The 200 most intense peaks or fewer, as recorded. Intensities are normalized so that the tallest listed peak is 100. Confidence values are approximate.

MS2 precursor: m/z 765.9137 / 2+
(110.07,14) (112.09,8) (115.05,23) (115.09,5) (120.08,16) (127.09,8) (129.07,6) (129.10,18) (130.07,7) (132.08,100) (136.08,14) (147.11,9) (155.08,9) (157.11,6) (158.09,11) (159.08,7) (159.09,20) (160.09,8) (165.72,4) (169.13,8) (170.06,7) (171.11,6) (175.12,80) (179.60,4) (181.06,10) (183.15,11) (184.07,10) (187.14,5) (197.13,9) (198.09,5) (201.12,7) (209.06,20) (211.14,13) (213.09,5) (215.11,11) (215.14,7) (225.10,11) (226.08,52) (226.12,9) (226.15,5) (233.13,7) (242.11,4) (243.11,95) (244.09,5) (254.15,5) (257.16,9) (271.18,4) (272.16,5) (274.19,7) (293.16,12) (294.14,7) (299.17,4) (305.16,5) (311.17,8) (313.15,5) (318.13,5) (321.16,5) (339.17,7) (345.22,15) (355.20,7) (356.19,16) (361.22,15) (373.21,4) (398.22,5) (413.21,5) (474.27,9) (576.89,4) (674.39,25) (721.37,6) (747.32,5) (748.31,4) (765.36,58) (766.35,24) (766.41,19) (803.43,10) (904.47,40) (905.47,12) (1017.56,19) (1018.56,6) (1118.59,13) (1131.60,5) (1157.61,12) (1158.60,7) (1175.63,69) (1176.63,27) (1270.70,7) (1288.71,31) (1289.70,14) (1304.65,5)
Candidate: NQIGTITESIEAVR
Confidence in the match: confident
Elemental formula: C64H111N19O24 | Calculated monoisotopic mass: 1529.8049 Da | Precursor error: +5.2 ppm | Cleavages seen: 11 of 13 | Neutral mass: 1529.813 Da | Peptide ends: one end was not made by the enzyme | Residues whose order the peaks leave open: N1-Q2, S9-I10
Peaks accounted for:
* 243.11 = b2
* 175.12 = y1
* 1175.63 = y11
* 226.08 = b2-NH3
* 904.47 = y8
* 1288.71 = y12
* 1176.63 = y11 iso1
* 674.39 = y6
* 1017.56 = y9
* 356.19 = b3
* 345.22 = y3
* 1118.59 = y10
* 1157.61 = y11-H2O
* 905.47 = y8 iso1
* 158.09 = y1-NH3
* 215.11 = a2
* 225.10 = b2-H2O
* 803.43 = y7
* 257.16 = y2-NH3
* 474.27 = y4
* 197.13 = TI-H2O internal
* 112.09 = imm R-NH3
* 339.17 = b3-NH3
* 215.14 = TI internal
* 274.19 = y2
* 201.12 = SI internal
* 1270.70 = y12-H2O
* 159.08 = GT internal
* 1018.56 = y9 iso1
* 171.11 = IG internal
* 157.11 = y1-H2O
* 187.14 = TI-CO internal
* 318.13 = TES internal
* 299.17 = QIG internal
* 373.21 = GTIT internal

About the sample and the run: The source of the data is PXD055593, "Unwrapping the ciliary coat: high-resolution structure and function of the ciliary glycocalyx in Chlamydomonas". Taxon: Chlamydomonas reinhardtii. Sample details: strain: M32; genotype: wild type; material: isolated cilia. Proteins were subjected to digestion with trypsin. Instrument and fragmentation method: Q Exactive HF, HCD.